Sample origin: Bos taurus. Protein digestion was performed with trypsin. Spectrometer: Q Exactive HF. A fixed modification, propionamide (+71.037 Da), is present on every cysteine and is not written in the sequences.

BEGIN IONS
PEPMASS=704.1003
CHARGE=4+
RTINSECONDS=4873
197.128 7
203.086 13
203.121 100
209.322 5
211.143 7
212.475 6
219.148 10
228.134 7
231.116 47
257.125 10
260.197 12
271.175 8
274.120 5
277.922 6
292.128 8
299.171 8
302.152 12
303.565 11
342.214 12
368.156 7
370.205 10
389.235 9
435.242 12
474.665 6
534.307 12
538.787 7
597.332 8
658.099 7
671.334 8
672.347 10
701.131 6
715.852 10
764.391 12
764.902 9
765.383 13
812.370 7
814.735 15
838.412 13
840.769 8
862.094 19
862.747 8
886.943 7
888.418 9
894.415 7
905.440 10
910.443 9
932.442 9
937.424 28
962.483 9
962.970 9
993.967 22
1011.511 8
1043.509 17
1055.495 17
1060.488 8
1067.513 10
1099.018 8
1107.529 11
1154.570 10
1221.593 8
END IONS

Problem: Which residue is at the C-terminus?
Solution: K (lysine).

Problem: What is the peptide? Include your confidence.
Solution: VMAAGGLQVLGHMHQEVYQIM(+15.99)DEIK, 0.99

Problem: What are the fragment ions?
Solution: internal-MA 203.086, a2 203.121, internal-QV 228.134, b2 231.116, internal-AAGG 257.125, y2 260.197, internal-MAA 274.120, internal-YQ 292.128, internal-GLQ 299.171, b3 302.152, y3 389.235, y6 764.391, y24(3+) 905.440, y15(2+) 937.424, y16(2+) 993.967, y17(2+) 1043.509, y8 1055.495, y18-NH3(2+) 1099.018, y18(2+) 1107.529, y9 1154.570

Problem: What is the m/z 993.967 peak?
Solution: m/z 993.967 is identified as y16(2+), representing the last 16 residues (LGHMHQEVYQIMDEIK), charge 2+.

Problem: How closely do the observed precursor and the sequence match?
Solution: theoretical_mz=704.1000; error=+0.4 ppm.